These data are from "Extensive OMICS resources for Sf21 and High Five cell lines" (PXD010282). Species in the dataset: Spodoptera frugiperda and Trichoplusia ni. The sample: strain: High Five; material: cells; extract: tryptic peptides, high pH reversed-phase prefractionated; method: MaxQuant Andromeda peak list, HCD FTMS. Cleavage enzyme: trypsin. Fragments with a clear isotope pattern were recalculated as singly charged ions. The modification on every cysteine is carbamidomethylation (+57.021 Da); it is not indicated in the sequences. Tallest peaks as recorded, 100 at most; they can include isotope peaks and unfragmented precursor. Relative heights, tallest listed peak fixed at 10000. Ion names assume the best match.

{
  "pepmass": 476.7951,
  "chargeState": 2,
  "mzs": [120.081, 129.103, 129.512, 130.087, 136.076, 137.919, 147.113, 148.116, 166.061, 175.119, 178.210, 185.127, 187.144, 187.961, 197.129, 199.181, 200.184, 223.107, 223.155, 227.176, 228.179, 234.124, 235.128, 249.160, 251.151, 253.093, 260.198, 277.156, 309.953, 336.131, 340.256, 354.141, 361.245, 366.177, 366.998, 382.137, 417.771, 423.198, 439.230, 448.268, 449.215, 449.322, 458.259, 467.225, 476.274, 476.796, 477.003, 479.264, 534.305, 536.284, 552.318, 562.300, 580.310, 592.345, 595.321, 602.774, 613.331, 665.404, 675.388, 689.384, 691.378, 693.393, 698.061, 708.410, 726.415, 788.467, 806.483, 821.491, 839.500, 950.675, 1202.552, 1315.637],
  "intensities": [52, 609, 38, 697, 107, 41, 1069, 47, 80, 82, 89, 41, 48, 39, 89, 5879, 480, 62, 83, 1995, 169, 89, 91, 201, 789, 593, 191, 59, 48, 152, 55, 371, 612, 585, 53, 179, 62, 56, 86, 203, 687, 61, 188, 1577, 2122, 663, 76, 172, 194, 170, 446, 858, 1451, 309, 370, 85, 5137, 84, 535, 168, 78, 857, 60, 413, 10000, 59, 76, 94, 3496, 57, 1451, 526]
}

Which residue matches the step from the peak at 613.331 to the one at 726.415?
Between the peaks lies a gap of 113.084, matching leucine or isoleucine (L/I), for which the residue mass is 113.084.

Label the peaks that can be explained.
y1 (147.113) | y2 (260.198) | y3 (361.245) | y5 (613.331) | y6 (726.415) | y7 (839.500) | b2 (227.176) | b3 (340.256) | b5 (592.345) | b6 (693.393) | b7 (806.483) | y1-H2O (129.103) | y1-NH3 (130.087) | y4-H2O (458.259) | y5-H2O (595.321) | y6-H2O (708.410) | y7-H2O (821.491) | b6-H2O (675.388) | b7-H2O (788.467) | a2 (199.181) | a6 (665.404) | parent++ (476.796) | int LH-CO (223.155) | int LH (251.151) | int HD (253.093) | int HDT-H2O (336.131) | int HDT (354.141) | int LHD (366.177) | int LHDT (467.225) | int ILHD (479.264) | y1 13C (148.116) | a2 13C (200.184) | b2 13C (228.179)

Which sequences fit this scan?
IILHDTIK
Confidence in the match: firm, 99%

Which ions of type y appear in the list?
y1, y2, y3, y5, y6 and y7.

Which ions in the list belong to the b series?
b2, b3, b5, b6 and b7.